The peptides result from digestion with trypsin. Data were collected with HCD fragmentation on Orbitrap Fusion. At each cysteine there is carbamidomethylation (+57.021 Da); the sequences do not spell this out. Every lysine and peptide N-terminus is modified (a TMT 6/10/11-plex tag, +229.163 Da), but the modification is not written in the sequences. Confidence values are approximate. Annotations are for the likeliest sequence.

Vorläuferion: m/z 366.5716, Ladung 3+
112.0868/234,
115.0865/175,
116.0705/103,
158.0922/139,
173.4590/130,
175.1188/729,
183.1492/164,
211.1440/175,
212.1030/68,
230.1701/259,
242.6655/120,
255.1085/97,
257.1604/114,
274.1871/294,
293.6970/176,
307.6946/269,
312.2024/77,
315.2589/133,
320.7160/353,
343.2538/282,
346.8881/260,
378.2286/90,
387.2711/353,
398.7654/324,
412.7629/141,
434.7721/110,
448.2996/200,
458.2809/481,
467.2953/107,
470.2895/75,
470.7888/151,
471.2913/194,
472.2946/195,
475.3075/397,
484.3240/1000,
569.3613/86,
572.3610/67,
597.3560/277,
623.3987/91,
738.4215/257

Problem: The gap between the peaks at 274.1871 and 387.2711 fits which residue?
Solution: Observed 113.0840, residue mass 113.0841, matched to leucine or isoleucine (L/I).

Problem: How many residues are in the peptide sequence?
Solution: The peptide has 7 residues.

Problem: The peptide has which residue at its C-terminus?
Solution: R, that is, arginine.

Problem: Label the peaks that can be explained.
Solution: 175.1188 y1 +R, 274.1871 y2 +V, 387.2711 y3 +L, 484.3240 y4 +P, 242.6655 y4(2+), 320.7160 y5(2+) +R, 378.2286 y6(2+) +D, 343.2538 b1 +L, 458.2809 b2 +D, 307.6946 b3(2+) +R, 412.7629 b5(2+) +PL, 158.0922 y1-17, 257.1604 y2-17, 467.2953 y4-17, 623.3987 y5-17, 312.2024 y5-17(2+), 738.4215 y6-17, 597.3560 b3-17, 315.2589 a1, 183.1492 internal-PL-28, 211.1440 internal-PL, 112.0868 imm. R-17, 230.1701 intact tag

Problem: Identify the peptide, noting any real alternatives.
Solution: LDRPLVR
Posterior probability: 0.99

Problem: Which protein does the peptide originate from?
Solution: Tektin-like protein 1 (TEKTL1, Q8IYK2), residues 393 to 399.